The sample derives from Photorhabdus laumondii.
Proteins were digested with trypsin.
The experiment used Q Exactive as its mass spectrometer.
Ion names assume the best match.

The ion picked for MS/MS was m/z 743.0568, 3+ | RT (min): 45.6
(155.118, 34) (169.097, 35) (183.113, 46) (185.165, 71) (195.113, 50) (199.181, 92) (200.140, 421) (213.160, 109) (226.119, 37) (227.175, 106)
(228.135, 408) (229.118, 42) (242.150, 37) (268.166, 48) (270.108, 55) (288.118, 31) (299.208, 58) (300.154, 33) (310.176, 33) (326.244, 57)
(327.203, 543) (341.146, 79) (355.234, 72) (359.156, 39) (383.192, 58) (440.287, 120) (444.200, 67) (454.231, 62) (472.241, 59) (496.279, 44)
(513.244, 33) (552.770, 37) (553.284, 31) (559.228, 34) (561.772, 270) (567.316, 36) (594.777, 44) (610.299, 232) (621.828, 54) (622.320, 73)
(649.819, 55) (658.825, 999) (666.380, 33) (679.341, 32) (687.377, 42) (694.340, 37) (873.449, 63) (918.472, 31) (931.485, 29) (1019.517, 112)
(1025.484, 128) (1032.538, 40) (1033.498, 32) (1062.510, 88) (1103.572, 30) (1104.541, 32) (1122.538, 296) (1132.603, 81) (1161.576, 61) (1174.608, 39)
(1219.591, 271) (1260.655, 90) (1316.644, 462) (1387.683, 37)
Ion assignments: 169.097 -> int AP | 185.165 -> int LV-CO | 195.113 -> int PP | 199.181 -> int IL-CO | 200.140 -> a2 | 213.160 -> int LV | 226.119 -> int PQ | 227.175 -> int IL | 228.135 -> b2 | 229.118 -> int LD | 242.150 -> int QI | 270.108 -> int DAT-H2O | 288.118 -> int DAT | 299.208 -> a3 | 300.154 -> int LDA | 310.176 -> b3-NH3 | 326.244 -> int LVI | 327.203 -> b3 | 359.156 -> int DATA | 440.287 -> b4 | 444.200 -> y3 | 513.244 -> y8²⁺ | 552.770 -> y9-H2O²⁺ | 559.228 -> y4 | 561.772 -> y9²⁺ | 610.299 -> y10²⁺ | 649.819 -> y11-H2O²⁺ | 658.825 -> y11²⁺ | 679.341 -> int PPQQID | 694.340 -> y12²⁺ | 1025.484 -> y8 | 1122.538 -> y9 | 1219.591 -> y10 | 1316.644 -> y11 | 1387.683 -> y12
Leading candidate: NLVILDATAPPPPQQIDC(cam)HK
Est. probability: 0.99
Chemical formula: C98H159N27O30S | Backbone bonds with an ion: 10 of 19 | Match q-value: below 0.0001 | Organism: Photorhabdus laumondii